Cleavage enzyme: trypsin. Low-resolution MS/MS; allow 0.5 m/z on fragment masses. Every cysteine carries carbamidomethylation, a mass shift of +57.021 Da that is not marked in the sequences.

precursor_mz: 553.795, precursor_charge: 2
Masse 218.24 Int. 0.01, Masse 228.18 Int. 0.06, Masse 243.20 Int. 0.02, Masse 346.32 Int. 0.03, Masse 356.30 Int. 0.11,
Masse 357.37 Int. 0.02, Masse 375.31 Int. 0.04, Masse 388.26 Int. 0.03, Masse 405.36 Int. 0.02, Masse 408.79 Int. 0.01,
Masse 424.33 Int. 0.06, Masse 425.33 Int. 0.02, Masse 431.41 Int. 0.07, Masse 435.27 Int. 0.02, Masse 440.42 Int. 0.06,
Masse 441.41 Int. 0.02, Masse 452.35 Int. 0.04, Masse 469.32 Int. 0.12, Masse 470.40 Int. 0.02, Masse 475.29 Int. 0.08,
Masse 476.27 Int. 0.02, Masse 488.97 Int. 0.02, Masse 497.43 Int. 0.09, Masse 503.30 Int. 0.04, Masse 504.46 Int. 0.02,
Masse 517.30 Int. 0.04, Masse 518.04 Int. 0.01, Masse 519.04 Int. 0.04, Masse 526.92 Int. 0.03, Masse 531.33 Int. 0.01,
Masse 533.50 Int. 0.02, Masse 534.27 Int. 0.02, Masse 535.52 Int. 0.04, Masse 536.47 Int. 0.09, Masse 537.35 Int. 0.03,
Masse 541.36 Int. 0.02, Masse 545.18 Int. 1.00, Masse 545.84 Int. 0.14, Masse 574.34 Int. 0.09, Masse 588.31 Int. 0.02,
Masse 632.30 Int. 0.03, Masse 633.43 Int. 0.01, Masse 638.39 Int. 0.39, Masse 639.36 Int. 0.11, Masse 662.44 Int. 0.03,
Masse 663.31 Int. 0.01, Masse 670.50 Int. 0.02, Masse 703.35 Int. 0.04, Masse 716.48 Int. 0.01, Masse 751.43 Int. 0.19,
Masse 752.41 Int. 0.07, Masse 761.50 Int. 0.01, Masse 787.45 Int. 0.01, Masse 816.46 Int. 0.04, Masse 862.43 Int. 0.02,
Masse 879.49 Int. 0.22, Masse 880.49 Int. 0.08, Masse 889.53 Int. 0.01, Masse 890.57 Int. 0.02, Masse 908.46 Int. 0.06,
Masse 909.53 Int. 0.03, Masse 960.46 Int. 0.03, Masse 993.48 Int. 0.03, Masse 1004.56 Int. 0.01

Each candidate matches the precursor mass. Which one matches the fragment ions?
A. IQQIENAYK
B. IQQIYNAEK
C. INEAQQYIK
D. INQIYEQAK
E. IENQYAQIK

(D)

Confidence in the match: 0.99
Peaks accounted for: 228.18 b2, 346.32 y3, 356.30 b3, 357.37 b3 M+1, 440.42 y7²⁺, 452.35 b4-NH3, 469.32 b4, 470.40 b4 M+1, 475.29 y4, 476.27 y4 M+1, 497.43 y8²⁺, 545.18 prec-H2O²⁺, 632.30 b5, 633.43 b5 M+1, 638.39 y5, 639.36 y5 M+1, 751.43 y6, 752.41 y6 M+1, 862.43 y7-NH3, 879.49 y7, 880.49 y7 M+1, 960.46 b8, 993.48 y8